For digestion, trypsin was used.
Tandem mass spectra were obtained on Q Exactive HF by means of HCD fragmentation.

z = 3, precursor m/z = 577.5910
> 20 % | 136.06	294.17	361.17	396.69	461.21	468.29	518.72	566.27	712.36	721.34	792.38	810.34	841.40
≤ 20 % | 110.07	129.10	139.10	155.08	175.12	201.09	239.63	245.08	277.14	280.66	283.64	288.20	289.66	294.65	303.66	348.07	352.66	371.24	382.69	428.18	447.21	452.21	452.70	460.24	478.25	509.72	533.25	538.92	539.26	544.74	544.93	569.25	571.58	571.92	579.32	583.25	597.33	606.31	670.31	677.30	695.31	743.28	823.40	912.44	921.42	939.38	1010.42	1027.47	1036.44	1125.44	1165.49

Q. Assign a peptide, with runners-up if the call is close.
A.
- RHPSQDAEDEPT(+79.97)LR: 99%

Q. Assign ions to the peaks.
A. 110.07 H immonium; 175.12 y1; 201.09 internal AE; 239.63 b4^2; 245.08 internal ED; 277.14 b2-NH3; 283.64 y4^2; 288.20 y2; 294.17 b2; 294.65 b5-H2O^2; 303.66 b5^2; 352.66 b6-NH3^2; 361.17 b6^2; 371.24 y3-H3PO4; 396.69 b7^2; 428.18 internal PSQD; 452.21 b8-H2O^2; 452.70 b8-NH3^2; 460.24 b4-H2O; 461.21 b8^2; 468.29 y4-H3PO4; 478.25 b4; 509.72 b9-H2O^2; 518.72 b9^2; 544.93 precursor-H3PO4^3; 566.27 y4; 571.58 precursor-H2O^3; 571.92 precursor-NH3^3; 583.25 b10^2; 597.33 y5-H3PO4; 606.31 b5; 670.31 y12-H3PO4^2; 677.30 y5-H2O; 695.31 y5; 712.36 y6-H3PO4; 721.34 b6; 792.38 b7; 810.34 y6; 841.40 y7-H3PO4; 912.44 y8-H3PO4; 921.42 b8; 939.38 y7; 1010.42 y8; 1027.47 y9-H3PO4; 1036.44 b9; 1125.44 y9; 1165.49 b10